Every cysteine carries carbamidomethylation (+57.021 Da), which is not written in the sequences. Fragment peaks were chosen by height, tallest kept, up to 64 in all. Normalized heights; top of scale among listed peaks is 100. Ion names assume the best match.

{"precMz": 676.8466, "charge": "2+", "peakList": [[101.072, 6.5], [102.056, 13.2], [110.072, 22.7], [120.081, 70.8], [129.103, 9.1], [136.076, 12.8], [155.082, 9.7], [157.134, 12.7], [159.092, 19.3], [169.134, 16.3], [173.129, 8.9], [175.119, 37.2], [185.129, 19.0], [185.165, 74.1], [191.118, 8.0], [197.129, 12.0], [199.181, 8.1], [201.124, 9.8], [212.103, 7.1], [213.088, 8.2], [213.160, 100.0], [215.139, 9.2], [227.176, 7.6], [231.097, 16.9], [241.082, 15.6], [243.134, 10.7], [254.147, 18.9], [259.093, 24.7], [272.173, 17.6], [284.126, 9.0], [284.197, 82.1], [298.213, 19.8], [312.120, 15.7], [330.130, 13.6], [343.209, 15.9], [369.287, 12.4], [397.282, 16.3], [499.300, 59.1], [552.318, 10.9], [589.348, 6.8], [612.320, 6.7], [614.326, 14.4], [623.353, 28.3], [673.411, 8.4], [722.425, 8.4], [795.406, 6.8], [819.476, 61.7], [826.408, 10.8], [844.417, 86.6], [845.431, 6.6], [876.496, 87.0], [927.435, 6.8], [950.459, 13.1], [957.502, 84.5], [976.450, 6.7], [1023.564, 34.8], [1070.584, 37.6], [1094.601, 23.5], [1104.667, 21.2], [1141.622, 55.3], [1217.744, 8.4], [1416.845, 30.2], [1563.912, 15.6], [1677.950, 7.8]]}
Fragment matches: y1 +R = 175.119, y4 +TLY = 552.318, y5 +A = 623.353, y6 +V = 722.425, y7 +P = 819.476, y8 +G = 876.496, y9 +F = 1023.564, y10 +A = 1094.601, y11^2 +E = 612.320, b2 +EE = 259.093, b3 +A = 330.130, b2-H2O = 241.082, b3-H2O = 312.120, a1 = 102.056, a2 = 231.097, imm(F) = 120.081, imm(Y) = 136.076
Assignment: EEAFGPVATLYR (very strong)
Mods: none
Matched intensity: 31%
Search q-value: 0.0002
Order not fixed by the main ion series: T9-Y11

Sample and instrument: In terms of species, the sample is from Streptomyces rimosus subsp. rimosus. Conditions of this sample: material: cells. Proteolysis: trypsin. The instrument was Q Exactive HF. The software merged each recognised isotope cluster into one peak at charge 1.